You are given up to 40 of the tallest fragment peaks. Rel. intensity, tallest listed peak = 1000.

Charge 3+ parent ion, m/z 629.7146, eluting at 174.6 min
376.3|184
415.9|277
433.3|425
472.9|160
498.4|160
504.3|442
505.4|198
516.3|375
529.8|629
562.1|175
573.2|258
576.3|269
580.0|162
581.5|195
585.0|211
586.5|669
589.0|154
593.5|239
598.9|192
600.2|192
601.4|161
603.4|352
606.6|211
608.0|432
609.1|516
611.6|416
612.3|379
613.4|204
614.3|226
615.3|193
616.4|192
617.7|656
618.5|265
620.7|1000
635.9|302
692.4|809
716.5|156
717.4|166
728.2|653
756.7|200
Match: (+229.16)-RSLEDLDLVIAGK(+229.16) - 0.99
Mods: a TMT 6/10/11-plex tag on the N-terminus and a TMT 6/10/11-plex tag on K13; Intensity explained: 43%; Backbone bonds with an ion: 5 of 12; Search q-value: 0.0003; Source protein: AT-rich interactive domain-containing protein 5B (Arid5b, Q8BM75); Residues: 1014-1026; Order not fixed by the main ion series: R1-L8
Identified fragments:
376.3|184 y1
415.9|277 unassigned
433.3|425 y2
472.9|160 unassigned
498.4|160 unassigned
504.3|442 y3
505.4|198 y3 iso1
516.3|375 unassigned
529.8|629 b7++ or y8++
562.1|175 unassigned
573.2|258 unassigned
576.3|269 unassigned
580.0|162 unassigned
581.5|195 unassigned
585.0|211 unassigned
586.5|669 b3 or b8++
589.0|154 unassigned
593.5|239 unassigned
598.9|192 unassigned
600.2|192 unassigned
601.4|161 unassigned
603.4|352 unassigned
606.6|211 unassigned
608.0|432 unassigned
609.1|516 unassigned
611.6|416 unassigned
612.3|379 unassigned
613.4|204 unassigned
614.3|226 unassigned
615.3|193 unassigned
616.4|192 unassigned
617.7|656 y4
618.5|265 y4 iso1
620.7|1000 unassigned
635.9|302 b9++
692.4|809 b10++
716.5|156 y5
717.4|166 unassigned
728.2|653 b11++
756.7|200 b12++

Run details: Taxon: Mus musculus. Protease: trypsin. Acquisition: CID on Orbitrap Fusion Lumos. Fragment m/z values are accurate only to about 0.5.